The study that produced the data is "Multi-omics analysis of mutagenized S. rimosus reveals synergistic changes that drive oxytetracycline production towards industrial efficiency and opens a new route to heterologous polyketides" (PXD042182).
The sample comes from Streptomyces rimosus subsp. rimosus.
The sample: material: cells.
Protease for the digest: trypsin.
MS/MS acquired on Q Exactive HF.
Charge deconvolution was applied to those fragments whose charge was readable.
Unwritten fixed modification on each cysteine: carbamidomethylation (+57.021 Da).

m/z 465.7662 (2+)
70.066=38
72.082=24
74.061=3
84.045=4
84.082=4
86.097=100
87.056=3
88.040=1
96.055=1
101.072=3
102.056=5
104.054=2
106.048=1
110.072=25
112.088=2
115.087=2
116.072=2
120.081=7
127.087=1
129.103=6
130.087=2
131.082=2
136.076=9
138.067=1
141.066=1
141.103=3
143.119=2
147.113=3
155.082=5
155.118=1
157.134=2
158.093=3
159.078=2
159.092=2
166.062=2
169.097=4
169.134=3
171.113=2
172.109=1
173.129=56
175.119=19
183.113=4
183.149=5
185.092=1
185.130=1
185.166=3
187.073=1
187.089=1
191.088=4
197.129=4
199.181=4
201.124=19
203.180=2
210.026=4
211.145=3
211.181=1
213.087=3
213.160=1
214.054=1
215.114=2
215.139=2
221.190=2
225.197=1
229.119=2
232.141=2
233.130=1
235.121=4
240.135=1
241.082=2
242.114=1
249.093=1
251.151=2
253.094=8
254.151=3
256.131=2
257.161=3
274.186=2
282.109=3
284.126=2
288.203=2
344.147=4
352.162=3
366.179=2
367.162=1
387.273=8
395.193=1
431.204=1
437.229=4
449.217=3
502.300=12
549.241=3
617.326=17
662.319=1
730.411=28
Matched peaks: y(1) 175.119 | y(2) 274.186 | y(3) 387.273 | y(4) 502.300 | y(5) 617.326 | y(6) 730.411 | b(2) 201.124 | y(1)-NH3 158.093 | y(2)-NH3 257.161 | b(2)-H2O 183.113 | a(2) 173.129 | IV-CO internal 185.166 | IV internal 213.160 | LD internal 229.119 | LDD internal 344.147 | immonium V 72.082 | immonium L/I 86.097 | immonium D 88.040 | immonium R-NH3 112.088
Possible identities: {"SLLDDIVR": "99%"}
Chemical formula: C40H71N11O14; Cleavages seen: 6 of 7; Species: Streptomyces rimosus